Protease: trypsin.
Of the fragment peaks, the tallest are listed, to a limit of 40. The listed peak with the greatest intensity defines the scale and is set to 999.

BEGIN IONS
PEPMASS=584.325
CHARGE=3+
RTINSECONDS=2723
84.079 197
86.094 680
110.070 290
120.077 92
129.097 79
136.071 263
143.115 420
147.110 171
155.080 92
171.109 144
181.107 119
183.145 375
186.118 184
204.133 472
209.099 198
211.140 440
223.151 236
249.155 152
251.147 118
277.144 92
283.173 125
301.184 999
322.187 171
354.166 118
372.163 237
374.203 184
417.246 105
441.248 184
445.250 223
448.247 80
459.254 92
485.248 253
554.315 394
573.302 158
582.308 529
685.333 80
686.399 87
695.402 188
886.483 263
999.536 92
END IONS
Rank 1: GLPLYAHIAELNGTPGK [very high]
Modified residues: none | Monoisotopic mass: 1749.9414 Da | Matched intensity: 78% | Cleavages seen: 9 of 16 | Observed mass: 1749.953 Da | Order not fixed by the main ion series: G1-L2, P3-H7, A9-E10, G13-T14
Peak annotations: 84.079 -> immonium K-NH3 | 86.094 -> immonium L/I | 110.070 -> immonium H | 143.115 -> a2 | 147.110 -> y1 | 155.080 -> internal-PG | 171.109 -> b2 | 181.107 -> internal-AH-CO | 183.145 -> internal-LP-CO | 204.133 -> y2 | 209.099 -> internal-AH | 211.140 -> internal-LP | 223.151 -> internal-HI-CO | 251.147 -> internal-HI | 283.173 -> y3-H2O | 301.184 -> y3 | 322.187 -> internal-AHI | 372.163 -> internal-YAH | 374.203 -> internal-PLY | 441.248 -> y5-H2O | 459.254 -> y5 | 485.248 -> internal-LYAH | 573.302 -> y6 | 582.308 -> internal-PLYAH | 686.399 -> y7 | 886.483 -> y9 | 999.536 -> y10